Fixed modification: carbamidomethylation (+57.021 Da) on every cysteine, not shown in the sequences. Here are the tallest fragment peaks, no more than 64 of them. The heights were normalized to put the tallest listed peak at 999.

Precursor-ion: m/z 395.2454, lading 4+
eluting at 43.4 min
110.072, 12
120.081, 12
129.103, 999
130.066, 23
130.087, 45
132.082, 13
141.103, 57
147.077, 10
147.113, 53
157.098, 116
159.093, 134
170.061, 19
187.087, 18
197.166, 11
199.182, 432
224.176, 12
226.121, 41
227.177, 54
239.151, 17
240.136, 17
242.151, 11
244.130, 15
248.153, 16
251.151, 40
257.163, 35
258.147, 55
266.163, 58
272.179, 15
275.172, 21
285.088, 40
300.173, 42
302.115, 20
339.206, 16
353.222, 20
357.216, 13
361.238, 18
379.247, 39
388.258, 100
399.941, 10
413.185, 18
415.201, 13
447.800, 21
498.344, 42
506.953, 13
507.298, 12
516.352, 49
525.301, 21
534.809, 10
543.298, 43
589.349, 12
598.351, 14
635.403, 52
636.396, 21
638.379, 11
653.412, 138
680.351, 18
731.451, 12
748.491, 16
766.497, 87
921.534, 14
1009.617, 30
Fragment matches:
- 147.113: y1 +K
- 275.172: y2 +Q
- 388.258: y3 +L
- 516.352: y4 +K
- 653.412: y5 +H
- 766.497: y6 +I
- 447.800: y7 2+ +K
- 1009.617: y8 +D
- 598.351: y9 2+ +W
- 157.098: b2 +GV
- 130.087: y1-NH3
- 257.163: y2-H2O
- 258.147: y2-NH3
- 498.344: y4-H2O
- 589.349: y9-H2O 2+
- 129.103: a2
- 199.182: int LL-CO
- 227.177: int LL
- 242.151: int LQ
- 244.130: int DK
- 251.151: int IH
- 266.163: int HK
- 272.179: int LW-CO
- 300.173: int LW
- 302.115: int WD
- 357.216: int DKI
- 379.247: int KIH
- 415.201: int LWD
- 543.298: int LWDK
- 110.072: imm. H
- 159.093: imm. W
Assignment: GVLLWDKIHKLQK
Est. probability: 0.99
Not ruled out: none close
PTMs: none | Theoretical neutral mass: 1576.9453 Da | Mass error: +4.5 ppm | Bonds covered: 10 of 12 | Protein match: 5'-nucleotidase domain-containing protein 3 (NT5DC3, Q86UY8) | Protein positions: 349-361 | Species: Homo sapiens | Order not shown by the fragments: G1-V2

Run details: The sample under study is from Homo sapiens. The peptides result from digestion with trypsin. Precursor fragmentation: HCD.